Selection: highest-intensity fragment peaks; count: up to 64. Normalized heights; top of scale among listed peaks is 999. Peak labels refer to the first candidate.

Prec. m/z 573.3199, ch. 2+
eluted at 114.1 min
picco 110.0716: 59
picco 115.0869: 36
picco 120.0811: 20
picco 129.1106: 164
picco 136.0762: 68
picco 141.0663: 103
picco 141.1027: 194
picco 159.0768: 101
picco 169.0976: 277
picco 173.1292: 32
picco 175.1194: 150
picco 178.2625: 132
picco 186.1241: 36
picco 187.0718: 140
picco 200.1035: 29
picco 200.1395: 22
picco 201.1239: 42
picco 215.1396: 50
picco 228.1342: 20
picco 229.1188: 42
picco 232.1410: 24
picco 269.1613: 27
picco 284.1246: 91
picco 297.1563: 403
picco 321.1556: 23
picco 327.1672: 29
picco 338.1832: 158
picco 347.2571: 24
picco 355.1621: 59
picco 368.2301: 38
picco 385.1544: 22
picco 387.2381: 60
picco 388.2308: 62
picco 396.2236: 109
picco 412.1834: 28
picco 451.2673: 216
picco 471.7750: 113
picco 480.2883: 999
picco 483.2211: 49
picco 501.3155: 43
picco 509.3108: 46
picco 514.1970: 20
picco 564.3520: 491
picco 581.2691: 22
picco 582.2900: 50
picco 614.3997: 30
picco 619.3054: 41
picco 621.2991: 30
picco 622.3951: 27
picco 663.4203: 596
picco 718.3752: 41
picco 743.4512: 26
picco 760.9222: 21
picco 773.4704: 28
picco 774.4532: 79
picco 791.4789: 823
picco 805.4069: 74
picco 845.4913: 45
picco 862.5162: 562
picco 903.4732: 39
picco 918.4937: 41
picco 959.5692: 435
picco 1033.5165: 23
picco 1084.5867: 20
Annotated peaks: imm Y (136.08), int PA-CO (141.10), a2 (159.08), int PA (169.10), y1 (175.12), b2 (187.07), int AQ (200.10), int QV-CO (200.14), int QV (228.13), b3 (284.12), int PAQ (297.16), y2-NH3 (321.16), a4 (327.17), y2 (338.18), b4 (355.16), int PAQV (396.22), int DPAQ (412.18), y3 (451.27), y8-NH3²⁺ (471.78), y8²⁺ (480.29), b5 (483.22), int PAQVL (509.31), y4 (564.35), b6 (582.29), int PAQVLL (622.40), y5 (663.42), y6-NH3 (774.45), y6 (791.48), y7-NH3 (845.49), y7 (862.52), y8 (959.57)
Proposed peptide: ADPAQVLLYR (prob. 99%)
Chemical formula: C52H84N14O15 | Precursor error: +1.0 ppm | Share of listed intensity explained: 81% | Cleavages seen: 8 of 9 | Protein's organism: Rhizobium etli

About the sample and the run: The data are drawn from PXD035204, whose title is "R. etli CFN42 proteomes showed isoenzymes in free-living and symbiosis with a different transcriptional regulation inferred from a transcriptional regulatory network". The material is from Rhizobium etli CFN 42. Cells lysed in urea/CHAPS, reduced, alkylated with IAA, ethanol-precipitated, lysines chemically acetylated, trypsin-digested, SDC removed; nano-LC-MS/MS on Orbitrap, MaxQuant label-free identification. Proteins were proteolysed with trypsin. Measured on LTQ (HCD).